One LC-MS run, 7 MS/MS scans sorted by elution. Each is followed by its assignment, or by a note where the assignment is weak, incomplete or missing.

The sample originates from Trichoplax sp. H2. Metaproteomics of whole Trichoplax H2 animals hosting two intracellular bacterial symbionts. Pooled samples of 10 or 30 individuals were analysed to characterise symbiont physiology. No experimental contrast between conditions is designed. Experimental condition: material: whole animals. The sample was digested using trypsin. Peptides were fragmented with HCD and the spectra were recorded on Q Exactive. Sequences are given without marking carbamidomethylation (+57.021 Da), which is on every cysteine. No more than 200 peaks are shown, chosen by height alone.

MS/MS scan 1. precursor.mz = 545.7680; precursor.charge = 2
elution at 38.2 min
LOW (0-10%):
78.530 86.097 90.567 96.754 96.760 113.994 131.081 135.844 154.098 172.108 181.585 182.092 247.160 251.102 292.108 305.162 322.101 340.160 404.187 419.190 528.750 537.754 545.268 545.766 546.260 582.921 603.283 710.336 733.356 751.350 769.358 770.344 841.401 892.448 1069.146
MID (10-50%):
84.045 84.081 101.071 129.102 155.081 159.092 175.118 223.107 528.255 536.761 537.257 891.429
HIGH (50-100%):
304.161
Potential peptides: {"QAGTWKDER": 0.90}
Peaks accounted for: 304.161 = y2, 537.257 = parent-NH3 2+, 536.761 = parent-H2O 2+, 175.118 = y1, 159.092 = W immonium, 891.429 = y7, 84.081 = K-NH3 immonium, 84.045 = E-H2O immonium, 101.071 = a1, 172.108 = a2, 182.092 = b2-H2O, 733.356 = y5, 545.766 = parent 2+, 770.344 = b7-NH3, 419.190 = y3, 537.754 = parent-NH3 2+ 13C, 305.162 = y2 13C, 769.358 = b7-H2O, 340.160 = b4-H2O

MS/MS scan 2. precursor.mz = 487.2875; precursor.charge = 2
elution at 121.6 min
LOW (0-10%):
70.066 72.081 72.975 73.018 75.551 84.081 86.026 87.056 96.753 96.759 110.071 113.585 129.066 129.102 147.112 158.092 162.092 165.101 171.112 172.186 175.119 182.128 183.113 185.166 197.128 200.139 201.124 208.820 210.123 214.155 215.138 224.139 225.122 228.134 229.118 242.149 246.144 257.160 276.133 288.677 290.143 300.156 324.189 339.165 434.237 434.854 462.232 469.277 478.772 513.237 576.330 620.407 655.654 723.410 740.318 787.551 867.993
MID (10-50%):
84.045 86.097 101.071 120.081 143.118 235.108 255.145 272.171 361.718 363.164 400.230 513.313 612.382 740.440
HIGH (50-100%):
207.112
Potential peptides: unidentified
Some peaks fit a peptide that may have been co-isolated: SFQVIQPR (2+, m/z 487.77): 175.119 = y1, 235.108 = b2, 272.171 = y2, 363.164 = b3, 400.230 = y3, 462.232 = b4, 513.313 = y4, 612.382 = y5, 740.440 = y6

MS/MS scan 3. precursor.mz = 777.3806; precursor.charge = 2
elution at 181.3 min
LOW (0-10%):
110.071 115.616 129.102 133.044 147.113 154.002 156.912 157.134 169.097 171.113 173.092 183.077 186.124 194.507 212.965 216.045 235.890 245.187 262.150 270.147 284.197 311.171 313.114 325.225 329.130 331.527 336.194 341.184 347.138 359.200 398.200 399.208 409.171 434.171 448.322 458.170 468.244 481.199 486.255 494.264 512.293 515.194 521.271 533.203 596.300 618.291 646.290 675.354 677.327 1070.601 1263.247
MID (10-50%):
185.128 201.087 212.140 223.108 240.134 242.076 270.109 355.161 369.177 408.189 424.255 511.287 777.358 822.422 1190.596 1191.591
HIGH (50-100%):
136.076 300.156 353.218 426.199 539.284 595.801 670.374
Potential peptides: unknown

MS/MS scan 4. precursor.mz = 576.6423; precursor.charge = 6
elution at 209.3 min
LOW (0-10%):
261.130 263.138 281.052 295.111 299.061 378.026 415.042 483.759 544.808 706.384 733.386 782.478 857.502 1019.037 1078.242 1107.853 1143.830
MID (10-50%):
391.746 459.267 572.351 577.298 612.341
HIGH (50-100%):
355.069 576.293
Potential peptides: no reliable match

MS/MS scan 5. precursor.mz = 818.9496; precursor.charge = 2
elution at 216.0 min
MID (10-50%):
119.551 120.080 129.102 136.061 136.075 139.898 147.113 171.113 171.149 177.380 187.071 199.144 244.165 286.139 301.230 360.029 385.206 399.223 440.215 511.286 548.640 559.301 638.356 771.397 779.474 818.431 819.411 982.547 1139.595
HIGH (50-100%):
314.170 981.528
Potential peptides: unknown

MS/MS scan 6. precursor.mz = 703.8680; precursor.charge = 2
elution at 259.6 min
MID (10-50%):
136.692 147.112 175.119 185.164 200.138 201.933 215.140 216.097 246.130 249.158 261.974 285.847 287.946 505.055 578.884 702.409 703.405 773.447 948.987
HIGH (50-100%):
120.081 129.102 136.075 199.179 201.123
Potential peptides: unidentified

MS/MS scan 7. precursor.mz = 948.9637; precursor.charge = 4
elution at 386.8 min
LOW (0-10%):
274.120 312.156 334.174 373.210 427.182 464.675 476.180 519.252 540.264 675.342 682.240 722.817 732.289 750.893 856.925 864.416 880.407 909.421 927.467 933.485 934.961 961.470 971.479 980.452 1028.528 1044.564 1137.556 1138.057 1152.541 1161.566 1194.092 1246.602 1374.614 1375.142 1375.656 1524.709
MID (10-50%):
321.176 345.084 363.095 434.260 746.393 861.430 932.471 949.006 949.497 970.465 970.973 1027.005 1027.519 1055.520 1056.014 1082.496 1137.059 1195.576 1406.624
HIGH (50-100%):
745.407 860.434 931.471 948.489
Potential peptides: unidentified